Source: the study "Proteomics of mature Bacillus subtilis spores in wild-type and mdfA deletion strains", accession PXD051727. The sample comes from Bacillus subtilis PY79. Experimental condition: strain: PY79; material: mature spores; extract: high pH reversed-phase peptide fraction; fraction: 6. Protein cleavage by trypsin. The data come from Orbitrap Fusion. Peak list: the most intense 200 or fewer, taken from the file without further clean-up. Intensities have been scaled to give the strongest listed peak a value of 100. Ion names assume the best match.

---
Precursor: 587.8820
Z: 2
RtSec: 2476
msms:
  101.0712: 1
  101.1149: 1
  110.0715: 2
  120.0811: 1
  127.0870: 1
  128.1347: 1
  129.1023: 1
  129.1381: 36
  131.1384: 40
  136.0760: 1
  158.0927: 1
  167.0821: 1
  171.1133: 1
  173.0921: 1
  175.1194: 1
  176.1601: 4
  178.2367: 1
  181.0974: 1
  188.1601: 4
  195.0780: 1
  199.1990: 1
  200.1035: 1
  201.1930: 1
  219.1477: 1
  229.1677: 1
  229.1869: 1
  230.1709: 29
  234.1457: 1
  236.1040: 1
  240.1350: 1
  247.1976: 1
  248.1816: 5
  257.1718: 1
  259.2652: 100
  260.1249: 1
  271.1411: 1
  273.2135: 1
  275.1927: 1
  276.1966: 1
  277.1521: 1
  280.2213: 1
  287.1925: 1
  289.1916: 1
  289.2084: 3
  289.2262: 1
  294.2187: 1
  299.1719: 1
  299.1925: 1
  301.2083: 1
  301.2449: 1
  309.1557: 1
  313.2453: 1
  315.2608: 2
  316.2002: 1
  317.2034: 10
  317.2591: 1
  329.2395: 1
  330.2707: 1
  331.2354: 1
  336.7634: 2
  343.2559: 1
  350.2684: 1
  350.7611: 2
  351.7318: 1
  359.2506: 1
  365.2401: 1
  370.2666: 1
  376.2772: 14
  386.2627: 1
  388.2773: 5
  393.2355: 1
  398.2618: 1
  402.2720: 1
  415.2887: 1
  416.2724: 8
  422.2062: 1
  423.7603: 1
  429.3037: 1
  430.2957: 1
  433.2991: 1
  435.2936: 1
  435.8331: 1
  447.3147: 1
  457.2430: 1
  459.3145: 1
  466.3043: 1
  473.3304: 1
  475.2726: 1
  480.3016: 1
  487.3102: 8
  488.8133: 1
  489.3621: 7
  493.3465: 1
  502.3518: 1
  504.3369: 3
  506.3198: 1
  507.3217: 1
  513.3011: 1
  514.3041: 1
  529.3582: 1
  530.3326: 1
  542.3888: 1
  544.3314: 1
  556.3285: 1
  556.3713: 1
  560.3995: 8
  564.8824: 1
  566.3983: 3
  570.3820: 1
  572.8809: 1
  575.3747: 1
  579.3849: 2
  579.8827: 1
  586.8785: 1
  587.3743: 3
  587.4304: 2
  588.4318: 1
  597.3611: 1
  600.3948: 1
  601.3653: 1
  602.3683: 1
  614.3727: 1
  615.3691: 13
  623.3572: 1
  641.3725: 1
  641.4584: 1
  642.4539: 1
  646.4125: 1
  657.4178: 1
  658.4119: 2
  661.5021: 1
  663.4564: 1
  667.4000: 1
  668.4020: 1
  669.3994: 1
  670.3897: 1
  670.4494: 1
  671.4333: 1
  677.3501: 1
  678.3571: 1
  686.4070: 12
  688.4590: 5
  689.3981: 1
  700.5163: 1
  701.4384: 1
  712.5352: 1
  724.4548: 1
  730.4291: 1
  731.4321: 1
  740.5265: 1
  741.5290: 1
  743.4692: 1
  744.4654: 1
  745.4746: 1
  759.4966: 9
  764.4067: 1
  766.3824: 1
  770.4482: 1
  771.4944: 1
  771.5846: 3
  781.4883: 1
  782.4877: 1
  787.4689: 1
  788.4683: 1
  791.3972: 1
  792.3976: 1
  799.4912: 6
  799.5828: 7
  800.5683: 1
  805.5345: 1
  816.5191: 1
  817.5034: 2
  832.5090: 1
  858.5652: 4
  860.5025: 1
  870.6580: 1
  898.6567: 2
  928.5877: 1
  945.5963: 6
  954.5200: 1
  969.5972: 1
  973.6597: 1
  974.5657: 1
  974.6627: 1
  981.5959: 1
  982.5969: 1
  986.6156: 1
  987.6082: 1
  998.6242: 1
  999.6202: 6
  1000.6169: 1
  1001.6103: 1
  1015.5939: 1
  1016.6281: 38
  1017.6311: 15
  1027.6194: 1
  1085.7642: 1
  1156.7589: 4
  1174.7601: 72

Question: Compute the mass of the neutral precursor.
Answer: 1173.749 Da [(m/z − 1.00728) × 2].

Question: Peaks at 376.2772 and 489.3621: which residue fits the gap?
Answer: A residue mass of 113.0841, that of leucine or isoleucine (L/I), matches the observed gap of 113.0849.

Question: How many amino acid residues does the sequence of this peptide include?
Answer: The peptide has 7 residues.

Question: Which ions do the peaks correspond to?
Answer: 101.0712: Q immonium, 128.1347: reporter ion, 129.1381: reporter ion, 131.1384: reporter ion, 230.1709: whole tag, 271.1411: int(AQA), 289.2084: a_1, 299.1719: int(VAQ), 317.2034: b_1, 359.2506: y_1-NH3, 376.2772: y_1, 388.2773: a_2, 398.2618: b_2-H2O, 416.2724: b_2, 459.3145: a_3, 487.3102: b_3, 489.3621: y_2, 542.3888: y_3-H2O, 560.3995: y_3, 587.3743: a_4, 597.3611: b_4-H2O, 615.3691: b_4, 658.4119: a_5, 668.4020: b_5-H2O, 669.3994: b_5-H2O M+1, 670.4494: y_4-H2O, 671.4333: y_4-NH3, 686.4070: b_5, 688.4590: y_4, 759.4966: y_5, 771.4944: a_6, 799.4912: b_6, 858.5652: y_6, 1174.7601: p

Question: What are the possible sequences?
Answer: (+229.16)-SVAQALK(+229.16) (almost certain, 99%)